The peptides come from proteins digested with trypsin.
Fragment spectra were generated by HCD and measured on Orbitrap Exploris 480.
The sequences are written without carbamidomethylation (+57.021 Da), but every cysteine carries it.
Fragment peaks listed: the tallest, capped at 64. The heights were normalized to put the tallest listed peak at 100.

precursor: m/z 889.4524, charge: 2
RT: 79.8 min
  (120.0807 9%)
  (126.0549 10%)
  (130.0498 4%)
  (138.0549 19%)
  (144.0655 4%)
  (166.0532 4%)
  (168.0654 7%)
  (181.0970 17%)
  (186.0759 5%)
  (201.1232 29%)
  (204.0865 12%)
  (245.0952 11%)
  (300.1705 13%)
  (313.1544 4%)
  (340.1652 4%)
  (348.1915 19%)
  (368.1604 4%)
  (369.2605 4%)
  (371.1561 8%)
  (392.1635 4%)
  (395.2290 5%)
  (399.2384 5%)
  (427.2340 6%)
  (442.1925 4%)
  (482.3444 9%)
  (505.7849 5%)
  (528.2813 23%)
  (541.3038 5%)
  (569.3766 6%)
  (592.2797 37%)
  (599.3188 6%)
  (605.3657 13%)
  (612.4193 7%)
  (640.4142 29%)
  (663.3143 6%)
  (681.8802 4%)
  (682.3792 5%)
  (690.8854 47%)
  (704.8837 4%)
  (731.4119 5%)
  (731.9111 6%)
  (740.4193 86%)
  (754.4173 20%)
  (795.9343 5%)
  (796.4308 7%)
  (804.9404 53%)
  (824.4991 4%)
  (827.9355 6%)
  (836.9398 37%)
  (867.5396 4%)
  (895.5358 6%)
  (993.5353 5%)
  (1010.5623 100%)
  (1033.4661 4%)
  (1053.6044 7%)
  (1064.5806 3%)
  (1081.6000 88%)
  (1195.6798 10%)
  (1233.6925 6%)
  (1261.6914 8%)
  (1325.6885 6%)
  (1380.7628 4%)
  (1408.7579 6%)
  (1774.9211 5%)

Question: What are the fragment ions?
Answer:
- b3 +RVI, 369.2605
- b4 +I, 482.3444
- b5 +S, 569.3766
- b6 +A, 640.4142
- b8 +PS, 824.4991
- b9 +A, 895.5358
- b10 +D, 1010.5623
- b10^2+, 505.7849
- b11 +A, 1081.6000
- b11^2+, 541.3038
- b13 +PM(ox), 1325.6885
- b10-17, 993.5353
- b11-17, 1064.5806
- b13-64, 1261.6914
- b14-64, 1408.7579
- a6, 612.4193
- a9, 867.5396
- a11, 1053.6044
- int(PSAD), 371.1561
- int(PM(ox)F), 392.1635
- int(PSADA), 442.1925
- imm F, 120.0807

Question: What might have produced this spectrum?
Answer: RVIISAPSADAPM(ox)FVMG
Chance of being right: 0.95

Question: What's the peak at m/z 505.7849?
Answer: It is b10^2+ at m/z 505.7849: the first 10 residues (RVIISAPSAD), charge 2+.

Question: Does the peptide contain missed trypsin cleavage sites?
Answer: 1 altogether: after R1.

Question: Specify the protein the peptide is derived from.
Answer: Glyceraldehyde-3-phosphate dehydrogenase (GAPDH, P10096), residues 116 to 132; number of other genes with the same peptide: 5.